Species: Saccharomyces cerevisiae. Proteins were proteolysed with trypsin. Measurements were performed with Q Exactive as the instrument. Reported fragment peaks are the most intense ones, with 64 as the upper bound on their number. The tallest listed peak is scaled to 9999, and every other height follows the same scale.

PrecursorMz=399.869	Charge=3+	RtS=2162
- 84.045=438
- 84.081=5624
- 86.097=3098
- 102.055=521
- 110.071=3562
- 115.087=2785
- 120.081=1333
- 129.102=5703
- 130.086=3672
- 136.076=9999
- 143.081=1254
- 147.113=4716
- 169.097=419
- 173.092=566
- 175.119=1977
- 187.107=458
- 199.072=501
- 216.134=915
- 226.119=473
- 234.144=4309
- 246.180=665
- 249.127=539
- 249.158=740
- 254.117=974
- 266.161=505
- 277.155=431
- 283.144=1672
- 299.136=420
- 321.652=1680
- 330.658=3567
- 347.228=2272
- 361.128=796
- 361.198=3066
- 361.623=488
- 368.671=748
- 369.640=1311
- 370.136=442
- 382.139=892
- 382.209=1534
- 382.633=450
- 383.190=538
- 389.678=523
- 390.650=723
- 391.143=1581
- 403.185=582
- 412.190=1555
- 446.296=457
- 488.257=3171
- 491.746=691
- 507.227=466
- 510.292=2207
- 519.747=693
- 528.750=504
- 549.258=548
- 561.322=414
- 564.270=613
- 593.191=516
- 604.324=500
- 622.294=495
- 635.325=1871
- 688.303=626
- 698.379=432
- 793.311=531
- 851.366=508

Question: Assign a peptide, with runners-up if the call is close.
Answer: HKDGSYYLSK - firm, 99%

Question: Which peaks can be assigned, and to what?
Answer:
* 147.113 = y1+ +K
* 234.144 = y2+ +S
* 347.228 = y3+ +L
* 510.292 = y4+ +Y
* 266.161 = b2+ +HK
* 688.303 = b6+
* 851.366 = b7+ +Y
* 129.102 = y1-H2O+
* 130.086 = y1-NH3+
* 216.134 = y2-H2O+
* 507.227 = b5-H2O+
* 254.117 = b5-H2O++
* 84.081 = immonium K-NH3
* 86.097 = immonium L/I
* 110.071 = immonium H
* 136.076 = immonium Y